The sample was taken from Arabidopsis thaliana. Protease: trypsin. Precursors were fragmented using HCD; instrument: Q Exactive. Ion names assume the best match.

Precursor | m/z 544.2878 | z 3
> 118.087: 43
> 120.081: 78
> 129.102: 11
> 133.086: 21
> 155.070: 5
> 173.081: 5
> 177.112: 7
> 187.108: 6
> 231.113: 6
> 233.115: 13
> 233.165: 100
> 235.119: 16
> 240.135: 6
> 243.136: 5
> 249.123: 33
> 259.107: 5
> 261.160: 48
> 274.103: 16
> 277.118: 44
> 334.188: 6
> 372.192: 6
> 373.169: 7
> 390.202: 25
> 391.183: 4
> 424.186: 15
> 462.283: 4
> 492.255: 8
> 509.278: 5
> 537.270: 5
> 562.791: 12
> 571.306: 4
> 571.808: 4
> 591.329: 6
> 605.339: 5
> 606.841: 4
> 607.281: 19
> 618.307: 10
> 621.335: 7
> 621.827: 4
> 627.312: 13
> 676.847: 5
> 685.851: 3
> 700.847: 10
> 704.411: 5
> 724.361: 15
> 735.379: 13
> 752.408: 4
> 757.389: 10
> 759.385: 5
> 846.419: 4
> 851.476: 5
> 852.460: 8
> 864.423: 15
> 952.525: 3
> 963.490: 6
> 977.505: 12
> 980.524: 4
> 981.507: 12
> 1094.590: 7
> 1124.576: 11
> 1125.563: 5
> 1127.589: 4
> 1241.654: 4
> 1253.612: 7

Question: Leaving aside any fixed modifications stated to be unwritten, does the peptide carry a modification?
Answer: Nope.

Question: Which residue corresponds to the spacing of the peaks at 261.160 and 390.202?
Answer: Taking the difference yields 129.042, in agreement with glutamate (E), residue mass 129.043.

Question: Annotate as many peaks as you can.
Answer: 118.087 is y1 +V | 233.115 is y2 +D | 391.183 is y4 +TG | 627.312 is y6 +HV | 724.361 is y7 +P | 852.460 is y8 +K | 981.507 is y9 +E | 1094.590 is y10 +L | 1241.654 is y11 +F | 621.335 is y11^2 | 685.851 is y12^2 +E | 759.385 is y13^2 +F | 261.160 is b2 +LF | 390.202 is b3 +E | 537.270 is b4 +F | 571.306 is b9^2 | 757.389 is b13^2 | 373.169 is y4-18 | 963.490 is y9-18 | 676.847 is y12-18^2 | 372.192 is b3-18 | 1124.576 is b9-17 | 562.791 is b9-17^2 | 233.165 is a2 | 509.278 is a4 | 235.119 is int PH | 243.136 is int LE | 249.123 is int FE-28 | 259.107 is int FE-18 | 274.103 is int TGD | 277.118 is int FE | 334.188 is int PHV | 424.186 is int FEF | 462.283 is int KPHV | 492.255 is int EKPH | 607.281 is int PHVTGD | 120.081 is imm F | 571.808 is b9^2 13C

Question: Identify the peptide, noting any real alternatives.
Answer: LFEFLEKPHVTGDV, probability 99%

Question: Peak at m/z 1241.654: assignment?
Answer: The ion y11 gives the peak at m/z 1241.654; it corresponds to the last 11 residues (FLEKPHVTGDV), charge 1+.

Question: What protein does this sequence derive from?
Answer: DEK domain-containing chromatin-associated protein 3 (DEK3, Q9SUA1), residues 448 to 461; the same sequence is also encoded elsewhere (other genes: 4).

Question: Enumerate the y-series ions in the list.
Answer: y1, y2, y4, y6, y7, y8, y9, y10, y11, y12 and y13.

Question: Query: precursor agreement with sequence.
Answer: Compared with the calculated m/z (544.2874), the error amounts to +0.8 ppm.